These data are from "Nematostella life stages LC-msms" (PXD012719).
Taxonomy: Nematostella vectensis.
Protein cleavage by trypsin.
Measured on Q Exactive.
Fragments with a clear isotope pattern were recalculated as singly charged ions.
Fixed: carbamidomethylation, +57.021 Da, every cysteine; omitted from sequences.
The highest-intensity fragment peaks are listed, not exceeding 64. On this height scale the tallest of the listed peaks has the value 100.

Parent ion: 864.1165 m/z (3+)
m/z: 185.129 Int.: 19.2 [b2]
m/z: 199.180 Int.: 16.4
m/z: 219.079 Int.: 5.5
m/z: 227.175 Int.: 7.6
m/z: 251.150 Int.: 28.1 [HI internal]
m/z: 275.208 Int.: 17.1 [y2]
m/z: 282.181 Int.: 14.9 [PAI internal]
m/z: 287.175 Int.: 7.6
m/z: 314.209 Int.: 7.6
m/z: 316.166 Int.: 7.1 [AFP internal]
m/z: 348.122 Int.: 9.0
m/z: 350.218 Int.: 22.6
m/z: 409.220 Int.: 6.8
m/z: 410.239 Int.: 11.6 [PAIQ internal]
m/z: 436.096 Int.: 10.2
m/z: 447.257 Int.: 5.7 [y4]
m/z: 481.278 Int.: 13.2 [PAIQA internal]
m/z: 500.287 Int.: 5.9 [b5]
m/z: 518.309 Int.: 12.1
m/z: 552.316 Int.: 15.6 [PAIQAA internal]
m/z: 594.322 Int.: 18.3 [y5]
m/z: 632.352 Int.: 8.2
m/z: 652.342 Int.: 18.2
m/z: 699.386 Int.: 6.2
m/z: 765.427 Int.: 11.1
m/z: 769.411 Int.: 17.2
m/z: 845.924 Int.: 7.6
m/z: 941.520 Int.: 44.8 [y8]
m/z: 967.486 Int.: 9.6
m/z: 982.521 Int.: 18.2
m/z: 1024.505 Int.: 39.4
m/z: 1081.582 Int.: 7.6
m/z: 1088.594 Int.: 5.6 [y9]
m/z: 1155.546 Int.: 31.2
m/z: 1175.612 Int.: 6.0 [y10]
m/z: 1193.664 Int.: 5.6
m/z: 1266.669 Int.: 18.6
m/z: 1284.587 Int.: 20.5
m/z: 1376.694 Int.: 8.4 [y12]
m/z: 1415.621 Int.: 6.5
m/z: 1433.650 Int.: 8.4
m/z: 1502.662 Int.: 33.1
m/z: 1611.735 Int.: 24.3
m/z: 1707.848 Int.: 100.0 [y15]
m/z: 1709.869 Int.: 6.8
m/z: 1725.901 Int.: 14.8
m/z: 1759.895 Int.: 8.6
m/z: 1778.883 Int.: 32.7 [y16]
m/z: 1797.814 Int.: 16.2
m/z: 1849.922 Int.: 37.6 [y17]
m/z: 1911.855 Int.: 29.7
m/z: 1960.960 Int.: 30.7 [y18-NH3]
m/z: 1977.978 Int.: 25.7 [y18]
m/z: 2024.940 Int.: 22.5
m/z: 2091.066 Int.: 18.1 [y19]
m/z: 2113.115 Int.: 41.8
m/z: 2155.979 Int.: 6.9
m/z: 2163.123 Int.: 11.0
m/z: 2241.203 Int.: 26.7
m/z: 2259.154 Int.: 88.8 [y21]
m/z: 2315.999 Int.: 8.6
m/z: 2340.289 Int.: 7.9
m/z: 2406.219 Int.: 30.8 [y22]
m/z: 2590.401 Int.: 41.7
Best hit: IAFPAIQAAPSFSNSFPHIFGDKK - confident
Modified residues: none
Precursor error: -4.0 ppm
Share of listed intensity explained: 48%
Bonds covered: 14 of 23
Source protein: Tryptophan--tRNA ligase, cytoplasmic (NEMVEDRAFT_v1g217048, A7ST23)
Residues: 203-226
Observed mass: 2589.328 Da